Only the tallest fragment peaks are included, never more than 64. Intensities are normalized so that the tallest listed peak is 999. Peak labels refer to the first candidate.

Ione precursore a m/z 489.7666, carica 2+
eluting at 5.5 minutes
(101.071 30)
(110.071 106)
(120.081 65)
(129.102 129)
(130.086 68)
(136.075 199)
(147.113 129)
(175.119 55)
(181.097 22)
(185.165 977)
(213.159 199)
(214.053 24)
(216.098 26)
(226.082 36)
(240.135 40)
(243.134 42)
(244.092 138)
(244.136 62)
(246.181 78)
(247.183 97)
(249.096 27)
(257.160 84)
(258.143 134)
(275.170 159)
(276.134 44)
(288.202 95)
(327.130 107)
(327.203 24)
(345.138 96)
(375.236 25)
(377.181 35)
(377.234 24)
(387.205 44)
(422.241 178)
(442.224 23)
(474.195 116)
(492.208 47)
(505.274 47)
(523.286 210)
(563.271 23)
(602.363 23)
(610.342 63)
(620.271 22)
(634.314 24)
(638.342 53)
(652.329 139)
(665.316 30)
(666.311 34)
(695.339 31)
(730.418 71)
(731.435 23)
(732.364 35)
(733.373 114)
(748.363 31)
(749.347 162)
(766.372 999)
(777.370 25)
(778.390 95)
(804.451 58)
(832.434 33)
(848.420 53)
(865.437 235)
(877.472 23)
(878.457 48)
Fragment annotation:
mz,ion
147.113,y1 +K
275.170,y2 +Q
422.241,y3 +F
523.286,y4 +T
652.329,y5 +E
766.372,y6 +N
865.437,y7 +V
213.159,b2 +LV
327.203,b3 +N
129.102,y1-H2O
130.086,y1-NH3
257.160,y2-H2O
258.143,y2-NH3
505.274,y4-H2O
634.314,y5-H2O
748.363,y6-H2O
749.347,y6-NH3
848.420,y7-NH3
185.165,a2
216.098,NE-CO internal
226.082,NE-H2O internal
244.092,NE internal
276.134,FQ internal
327.130,NET-H2O internal
345.138,NET internal
377.181,TFQ internal
492.208,NETF internal
101.071,imm. Q
120.081,imm. F
Hits:
1. LVNETFQK | confident
Modifications: none; Elemental formula: C44H71N11O14; Error: +0.5 ppm; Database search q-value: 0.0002; Observed mass: 977.519 Da; Order not shown by the fragments: none

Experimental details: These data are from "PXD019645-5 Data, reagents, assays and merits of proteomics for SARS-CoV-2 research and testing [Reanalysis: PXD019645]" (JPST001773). The peptides result from digestion with trypsin. Note that the instrument was Orbitrap Fusion Lumos.